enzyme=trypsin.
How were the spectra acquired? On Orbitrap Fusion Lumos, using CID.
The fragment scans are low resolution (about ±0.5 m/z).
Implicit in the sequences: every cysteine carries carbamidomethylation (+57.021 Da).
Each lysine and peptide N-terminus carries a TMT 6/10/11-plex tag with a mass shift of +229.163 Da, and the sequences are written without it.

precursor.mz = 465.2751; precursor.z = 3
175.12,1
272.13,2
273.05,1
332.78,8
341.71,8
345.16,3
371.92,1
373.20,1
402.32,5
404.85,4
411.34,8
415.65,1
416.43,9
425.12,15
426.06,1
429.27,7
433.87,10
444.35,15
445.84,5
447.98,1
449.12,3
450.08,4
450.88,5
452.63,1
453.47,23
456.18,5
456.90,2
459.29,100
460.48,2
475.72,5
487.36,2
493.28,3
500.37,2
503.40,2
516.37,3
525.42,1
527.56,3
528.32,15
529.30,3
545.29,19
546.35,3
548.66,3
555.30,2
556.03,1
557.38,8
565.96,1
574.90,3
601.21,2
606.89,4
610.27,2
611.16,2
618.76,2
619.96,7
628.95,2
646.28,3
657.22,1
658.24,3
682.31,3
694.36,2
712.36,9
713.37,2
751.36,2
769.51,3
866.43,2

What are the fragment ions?
y3 +VAR 345.16, y4 +V 444.35, y5 +T 545.29, y6 +H 682.31, y6++ 341.71, y7 +S 769.51, y8 +P 866.43, y8++ 433.87, b2 +AQ 429.27, b3 +V 528.32, b5 +PS 712.36, b7++ +HT 475.72, b9++ +VV 574.90, y6-H2O++ 332.78, b6-H2O++ 416.43, a3 500.37, prec-H2O+++ 459.29, b3 isotope 529.30, y5 isotope 546.35, b5 isotope 713.37

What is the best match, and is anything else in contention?
AQVPSHTVVAR
ID confidence: 99%

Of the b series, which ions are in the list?
b2, b3, b5, b7 and b9.

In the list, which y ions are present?
y3, y4, y5, y6, y7 and y8.

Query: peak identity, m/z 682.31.
m/z: 682.31 | Ion: y6 | Description: the last 6 residues (HTVVAR), charge 1+

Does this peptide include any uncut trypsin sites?
None.